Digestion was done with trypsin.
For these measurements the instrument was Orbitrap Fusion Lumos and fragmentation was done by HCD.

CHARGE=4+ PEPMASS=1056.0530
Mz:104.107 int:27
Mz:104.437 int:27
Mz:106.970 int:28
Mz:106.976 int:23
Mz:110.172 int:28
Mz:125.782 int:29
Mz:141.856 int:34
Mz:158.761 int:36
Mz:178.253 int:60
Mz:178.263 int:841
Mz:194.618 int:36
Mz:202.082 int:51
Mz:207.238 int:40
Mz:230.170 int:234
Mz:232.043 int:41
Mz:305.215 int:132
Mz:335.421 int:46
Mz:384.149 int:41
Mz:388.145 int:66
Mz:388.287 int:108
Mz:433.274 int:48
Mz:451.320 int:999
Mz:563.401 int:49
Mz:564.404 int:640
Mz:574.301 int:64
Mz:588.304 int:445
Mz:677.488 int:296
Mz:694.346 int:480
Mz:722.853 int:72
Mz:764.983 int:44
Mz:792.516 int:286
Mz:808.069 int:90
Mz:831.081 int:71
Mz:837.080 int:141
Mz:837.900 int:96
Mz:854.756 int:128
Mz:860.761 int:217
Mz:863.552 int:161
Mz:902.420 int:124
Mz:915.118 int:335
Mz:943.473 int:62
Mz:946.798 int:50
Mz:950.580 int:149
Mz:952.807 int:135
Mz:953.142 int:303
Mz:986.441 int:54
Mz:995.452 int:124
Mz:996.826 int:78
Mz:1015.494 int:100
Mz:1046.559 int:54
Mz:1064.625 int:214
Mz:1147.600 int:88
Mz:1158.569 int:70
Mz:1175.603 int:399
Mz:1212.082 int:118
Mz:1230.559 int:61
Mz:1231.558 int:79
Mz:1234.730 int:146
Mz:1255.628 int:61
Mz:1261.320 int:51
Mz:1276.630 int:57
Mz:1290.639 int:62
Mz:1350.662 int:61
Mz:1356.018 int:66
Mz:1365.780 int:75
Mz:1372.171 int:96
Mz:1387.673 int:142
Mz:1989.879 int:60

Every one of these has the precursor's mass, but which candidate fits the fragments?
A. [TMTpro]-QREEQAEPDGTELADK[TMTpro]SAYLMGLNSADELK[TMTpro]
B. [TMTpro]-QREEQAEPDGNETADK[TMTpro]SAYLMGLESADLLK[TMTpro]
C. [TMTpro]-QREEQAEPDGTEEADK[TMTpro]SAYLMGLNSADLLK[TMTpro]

[TMTpro]-QREEQAEPDGTEEADK[TMTpro]SAYLMGLNSADLLK[TMTpro], candidate C. Matches (b and y ions) = 10 for A, 13 for B and 28 for C.

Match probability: 99%
Fragment assignments: int. NS 202.082, intact tag 305.215, int. NSAD 388.145, b1 433.274, y1 451.320, y2 564.404, b7(2+) 588.304, y3 677.488, b9(2+) 694.346, b10(2+) 722.853, y4 792.516, b16(3+) 808.069, b17(3+) 837.080, b12(2+) 837.900, b18(3+) 860.761, y5 863.552, b13(2+) 902.420, b19(3+) 915.118, y6 950.580, b20(3+) 952.807, b20(3+) M+1 953.142, b15-H2O(2+) 986.441, b15(2+) 995.452, b22(3+) 1015.494, b6 1046.559, y7 1064.625, a7 1147.600, b7-NH3 1158.569, b7 1175.603, y9 1234.730, b8-NH3 1255.628, b18(2+) 1290.639, y10 1365.780, b19(2+) 1372.171, b9 1387.673, b15 1989.879